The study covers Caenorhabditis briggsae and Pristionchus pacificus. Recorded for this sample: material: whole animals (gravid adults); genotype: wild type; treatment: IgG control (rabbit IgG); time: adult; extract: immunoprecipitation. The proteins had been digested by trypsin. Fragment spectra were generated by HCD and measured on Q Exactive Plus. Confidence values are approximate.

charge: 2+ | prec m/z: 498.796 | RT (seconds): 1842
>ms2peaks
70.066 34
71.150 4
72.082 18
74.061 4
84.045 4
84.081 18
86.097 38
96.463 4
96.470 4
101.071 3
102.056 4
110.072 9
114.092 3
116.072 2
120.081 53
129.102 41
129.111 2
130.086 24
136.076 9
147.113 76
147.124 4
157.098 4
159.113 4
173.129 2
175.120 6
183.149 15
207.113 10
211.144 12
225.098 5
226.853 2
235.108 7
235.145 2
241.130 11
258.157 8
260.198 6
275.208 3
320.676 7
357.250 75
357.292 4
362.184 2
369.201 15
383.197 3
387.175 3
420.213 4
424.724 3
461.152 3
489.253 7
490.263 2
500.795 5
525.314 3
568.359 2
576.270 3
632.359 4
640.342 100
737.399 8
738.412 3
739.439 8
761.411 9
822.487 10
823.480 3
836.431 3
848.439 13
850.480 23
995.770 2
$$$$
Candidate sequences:
- TRPAVDPIK (prob. 95%)
Molecular formula: C44H77N13O13
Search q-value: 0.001
Source protein: Ribonucleoside-diphosphate reductase (WBGene00097680, A0A2A6BWK0)
Measured neutral mass: 995.577 Da
Order taken from the database: T1-R2, P3-V5
Identified fragments: 640.342 -> b6, 147.113 -> y1, 357.250 -> y3, 129.102 -> y1-H2O, 86.097 -> immonium L/I, 70.066 -> immonium P, 130.086 -> y1-NH3, 850.480 -> b8, 84.081 -> immonium K-NH3, 72.082 -> immonium V, 369.201 -> b7 2+, 183.149 -> internal-PI-CO, 211.144 -> internal-PI, 241.130 -> b2-NH3, 822.487 -> a8, 737.399 -> b7, 258.157 -> b2, 739.439 -> y7, 320.676 -> b6 2+, 260.198 -> y2, 74.061 -> a1, 525.314 -> b5